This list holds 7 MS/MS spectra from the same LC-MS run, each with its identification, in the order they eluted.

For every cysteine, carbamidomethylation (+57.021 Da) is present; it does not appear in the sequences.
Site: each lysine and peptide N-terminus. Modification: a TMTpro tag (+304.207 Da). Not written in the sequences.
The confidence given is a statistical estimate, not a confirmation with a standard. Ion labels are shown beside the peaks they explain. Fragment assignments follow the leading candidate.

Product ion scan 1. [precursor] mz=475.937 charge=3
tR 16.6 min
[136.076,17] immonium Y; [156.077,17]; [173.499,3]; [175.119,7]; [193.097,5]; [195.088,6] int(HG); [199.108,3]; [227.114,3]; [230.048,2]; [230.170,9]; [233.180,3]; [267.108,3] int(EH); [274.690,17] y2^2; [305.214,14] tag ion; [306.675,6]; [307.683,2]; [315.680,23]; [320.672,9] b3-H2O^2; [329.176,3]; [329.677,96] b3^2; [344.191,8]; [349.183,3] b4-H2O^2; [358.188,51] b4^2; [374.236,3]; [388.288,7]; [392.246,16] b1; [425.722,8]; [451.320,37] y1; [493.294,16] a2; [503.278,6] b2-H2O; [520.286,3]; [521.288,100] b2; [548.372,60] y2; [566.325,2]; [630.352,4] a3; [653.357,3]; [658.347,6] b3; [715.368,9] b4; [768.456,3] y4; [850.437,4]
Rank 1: SEHGYPK - 0.99
Mods: only the fixed ones

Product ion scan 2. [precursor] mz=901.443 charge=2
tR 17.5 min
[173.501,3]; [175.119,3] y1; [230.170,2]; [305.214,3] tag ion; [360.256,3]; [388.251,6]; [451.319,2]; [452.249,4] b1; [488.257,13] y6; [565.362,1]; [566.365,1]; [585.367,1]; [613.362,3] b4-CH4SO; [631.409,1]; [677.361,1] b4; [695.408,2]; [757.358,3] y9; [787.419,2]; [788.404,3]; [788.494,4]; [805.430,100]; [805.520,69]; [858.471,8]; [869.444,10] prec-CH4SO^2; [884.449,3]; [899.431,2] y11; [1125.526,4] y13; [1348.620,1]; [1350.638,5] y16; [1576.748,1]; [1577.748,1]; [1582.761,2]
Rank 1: M[Oxidation]PGAPEAAPGDGAGAGR - 0.90
Mods: oxidation on M1

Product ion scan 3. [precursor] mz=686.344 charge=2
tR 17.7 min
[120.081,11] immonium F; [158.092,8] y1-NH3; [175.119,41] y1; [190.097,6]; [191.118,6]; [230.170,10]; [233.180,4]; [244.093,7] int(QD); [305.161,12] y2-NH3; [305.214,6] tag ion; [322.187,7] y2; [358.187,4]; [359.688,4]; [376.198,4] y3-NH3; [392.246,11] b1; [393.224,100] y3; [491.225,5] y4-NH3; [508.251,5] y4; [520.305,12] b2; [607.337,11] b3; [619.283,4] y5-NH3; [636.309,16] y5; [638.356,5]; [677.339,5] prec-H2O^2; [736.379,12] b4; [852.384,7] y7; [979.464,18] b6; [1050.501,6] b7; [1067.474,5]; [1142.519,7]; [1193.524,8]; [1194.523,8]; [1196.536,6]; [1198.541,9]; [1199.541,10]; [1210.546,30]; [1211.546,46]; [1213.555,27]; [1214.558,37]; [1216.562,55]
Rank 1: SQSEQDAFR - 0.99
Mods: only the fixed ones

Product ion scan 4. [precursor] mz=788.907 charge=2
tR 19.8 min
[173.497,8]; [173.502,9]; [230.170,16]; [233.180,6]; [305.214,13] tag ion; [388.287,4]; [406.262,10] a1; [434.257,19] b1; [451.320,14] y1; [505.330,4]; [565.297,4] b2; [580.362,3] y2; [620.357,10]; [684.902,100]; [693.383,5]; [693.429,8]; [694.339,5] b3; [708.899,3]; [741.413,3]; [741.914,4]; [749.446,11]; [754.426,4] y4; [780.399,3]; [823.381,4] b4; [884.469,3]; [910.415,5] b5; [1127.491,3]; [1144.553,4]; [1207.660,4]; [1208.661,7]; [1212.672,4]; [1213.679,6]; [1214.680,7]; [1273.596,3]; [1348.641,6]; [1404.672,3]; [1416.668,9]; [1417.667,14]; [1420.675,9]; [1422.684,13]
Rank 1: EMEESSEK - 0.99
Mods: only the fixed ones

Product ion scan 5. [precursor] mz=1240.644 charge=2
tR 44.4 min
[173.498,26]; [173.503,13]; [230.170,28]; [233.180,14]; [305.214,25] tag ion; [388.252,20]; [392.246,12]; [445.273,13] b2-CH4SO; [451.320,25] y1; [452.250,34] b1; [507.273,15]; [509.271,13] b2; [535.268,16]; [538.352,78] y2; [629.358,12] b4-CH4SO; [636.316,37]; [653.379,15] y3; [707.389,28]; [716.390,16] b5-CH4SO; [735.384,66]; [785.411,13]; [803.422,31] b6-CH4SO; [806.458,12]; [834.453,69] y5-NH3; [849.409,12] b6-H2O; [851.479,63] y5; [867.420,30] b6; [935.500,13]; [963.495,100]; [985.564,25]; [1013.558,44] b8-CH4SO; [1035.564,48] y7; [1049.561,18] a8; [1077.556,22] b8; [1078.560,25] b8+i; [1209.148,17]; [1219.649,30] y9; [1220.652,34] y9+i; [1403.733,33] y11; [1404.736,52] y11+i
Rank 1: M[Oxidation]GPSSSPIPSPSPSPTDSK - 0.99
Mods: oxidation on M1

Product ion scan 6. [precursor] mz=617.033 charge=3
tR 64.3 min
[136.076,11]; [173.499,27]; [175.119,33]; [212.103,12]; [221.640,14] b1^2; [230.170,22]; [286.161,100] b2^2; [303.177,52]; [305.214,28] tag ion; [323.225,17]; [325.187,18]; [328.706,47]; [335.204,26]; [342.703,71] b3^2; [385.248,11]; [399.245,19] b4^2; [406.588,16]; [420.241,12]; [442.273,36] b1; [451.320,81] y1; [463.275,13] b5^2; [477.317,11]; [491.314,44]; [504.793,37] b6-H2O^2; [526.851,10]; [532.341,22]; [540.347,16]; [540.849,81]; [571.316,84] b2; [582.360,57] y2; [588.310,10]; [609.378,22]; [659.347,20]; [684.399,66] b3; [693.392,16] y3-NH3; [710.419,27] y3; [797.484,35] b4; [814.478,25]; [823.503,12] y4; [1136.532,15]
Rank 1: HEIIQTLQMK - 0.99
Mods: only the fixed ones

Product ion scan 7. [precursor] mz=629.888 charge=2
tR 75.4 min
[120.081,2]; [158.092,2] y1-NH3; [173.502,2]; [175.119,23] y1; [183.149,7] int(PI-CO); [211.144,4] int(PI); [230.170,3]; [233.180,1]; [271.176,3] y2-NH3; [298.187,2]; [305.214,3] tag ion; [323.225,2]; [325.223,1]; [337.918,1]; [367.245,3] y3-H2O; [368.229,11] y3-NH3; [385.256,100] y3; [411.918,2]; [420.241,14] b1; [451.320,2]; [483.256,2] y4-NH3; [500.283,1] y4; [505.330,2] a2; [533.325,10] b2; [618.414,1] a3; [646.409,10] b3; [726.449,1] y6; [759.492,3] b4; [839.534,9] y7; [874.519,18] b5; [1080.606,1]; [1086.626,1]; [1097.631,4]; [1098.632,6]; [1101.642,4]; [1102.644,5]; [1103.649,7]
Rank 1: DILIDPIR - 0.99
Mods: only the fixed ones

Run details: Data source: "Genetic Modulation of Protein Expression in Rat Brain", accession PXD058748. Sample origin: Rattus norvegicus. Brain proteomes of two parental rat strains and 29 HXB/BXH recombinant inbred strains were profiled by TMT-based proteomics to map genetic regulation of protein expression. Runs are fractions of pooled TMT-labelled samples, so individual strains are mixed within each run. The proteins were cleaved with trypsin. Tandem mass spectra were obtained on Orbitrap Fusion by means of HCD fragmentation.